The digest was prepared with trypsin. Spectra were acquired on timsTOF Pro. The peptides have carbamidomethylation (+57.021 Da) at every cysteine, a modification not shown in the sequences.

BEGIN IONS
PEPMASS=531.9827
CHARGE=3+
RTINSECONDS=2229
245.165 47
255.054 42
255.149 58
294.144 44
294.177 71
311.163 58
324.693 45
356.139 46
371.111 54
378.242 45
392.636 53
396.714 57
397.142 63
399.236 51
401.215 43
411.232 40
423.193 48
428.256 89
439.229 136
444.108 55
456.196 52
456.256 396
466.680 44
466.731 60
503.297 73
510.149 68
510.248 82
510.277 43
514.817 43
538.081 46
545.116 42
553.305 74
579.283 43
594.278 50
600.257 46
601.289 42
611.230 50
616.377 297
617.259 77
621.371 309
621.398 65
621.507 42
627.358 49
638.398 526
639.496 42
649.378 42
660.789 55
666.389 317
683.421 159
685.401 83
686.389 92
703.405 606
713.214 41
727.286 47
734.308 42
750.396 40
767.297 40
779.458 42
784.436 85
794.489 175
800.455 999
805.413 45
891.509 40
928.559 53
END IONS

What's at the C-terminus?
That is arginine (R).

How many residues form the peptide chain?
It contains 14 residues.

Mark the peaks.
503.297 [y4]; 616.377 [y5]; 703.405 [y6]; 800.455 [y7]; 928.559 [y8]; 399.236 [b3]; 456.256 [b4]; 553.305 [b5]; 666.389 [b6]; 794.489 [b7]; 685.401 [y6-H2O]; 686.389 [y6-NH3]; 439.229 [b4-NH3]; 649.378 [b6-NH3]; 324.693 [b6-H2O++]; 638.398 [a6]

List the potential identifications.
RLEGPLKPSLQSIR (high, 99%)

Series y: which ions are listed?
y4, y5, y6, y7 and y8.

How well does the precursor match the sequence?
The theoretical value, m/z 531.9860, yields a relative error of -6.2 ppm.